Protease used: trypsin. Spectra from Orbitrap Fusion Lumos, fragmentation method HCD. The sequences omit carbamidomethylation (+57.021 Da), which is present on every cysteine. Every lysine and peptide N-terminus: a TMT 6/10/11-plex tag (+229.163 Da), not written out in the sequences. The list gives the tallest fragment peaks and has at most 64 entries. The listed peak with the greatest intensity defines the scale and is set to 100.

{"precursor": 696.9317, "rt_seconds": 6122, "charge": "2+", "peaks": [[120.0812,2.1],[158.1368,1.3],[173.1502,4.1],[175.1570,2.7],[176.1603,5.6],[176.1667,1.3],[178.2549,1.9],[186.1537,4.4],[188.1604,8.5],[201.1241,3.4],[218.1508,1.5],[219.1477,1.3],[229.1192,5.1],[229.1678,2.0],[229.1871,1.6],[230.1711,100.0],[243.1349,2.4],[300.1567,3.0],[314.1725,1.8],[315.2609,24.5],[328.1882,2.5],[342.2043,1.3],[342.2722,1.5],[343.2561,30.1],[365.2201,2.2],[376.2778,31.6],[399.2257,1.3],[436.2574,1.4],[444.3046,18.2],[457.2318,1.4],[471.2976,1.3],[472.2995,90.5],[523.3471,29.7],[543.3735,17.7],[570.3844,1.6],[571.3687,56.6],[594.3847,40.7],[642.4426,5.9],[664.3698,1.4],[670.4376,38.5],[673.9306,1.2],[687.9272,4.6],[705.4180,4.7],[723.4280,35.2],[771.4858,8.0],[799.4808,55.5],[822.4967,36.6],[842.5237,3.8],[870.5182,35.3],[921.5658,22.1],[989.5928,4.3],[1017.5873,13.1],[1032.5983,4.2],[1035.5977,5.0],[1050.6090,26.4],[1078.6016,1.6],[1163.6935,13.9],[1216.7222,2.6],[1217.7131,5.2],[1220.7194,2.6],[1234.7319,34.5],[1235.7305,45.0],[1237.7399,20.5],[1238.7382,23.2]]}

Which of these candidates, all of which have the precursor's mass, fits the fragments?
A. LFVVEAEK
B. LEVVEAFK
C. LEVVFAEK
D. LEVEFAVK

(B)
Matches (b and y ions) = 4 for A, 14 for B, 10 for C and 8 for D.

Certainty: 99%
Labelled peaks: 120.0812 [immonium F] | 201.1241 [int(EV-CO)] | 229.1192 [int(EV)] | 230.1711 [whole tag] | 300.1567 [int(VEA)] | 315.2609 [a1+] | 328.1882 [int(EVV)] | 343.2561 [b1+] | 376.2778 [y1+] | 399.2257 [int(VVEA)] | 444.3046 [a2+] | 457.2318 [int(EVVE)] | 472.2995 [b2+] | 523.3471 [y2+] | 543.3735 [a3+] | 571.3687 [b3+] | 594.3847 [y3+] | 642.4426 [a4+] | 670.4376 [b4+] | 687.9272 [p-H2O++] | 705.4180 [y4-H2O+] | 723.4280 [y4+] | 771.4858 [a5+] | 799.4808 [b5+] | 822.4967 [y5+] | 842.5237 [a6+] | 870.5182 [b6+] | 921.5658 [y6+] | 989.5928 [a7+] | 1017.5873 [b7+] | 1032.5983 [y7-H2O+] | 1050.6090 [y7+]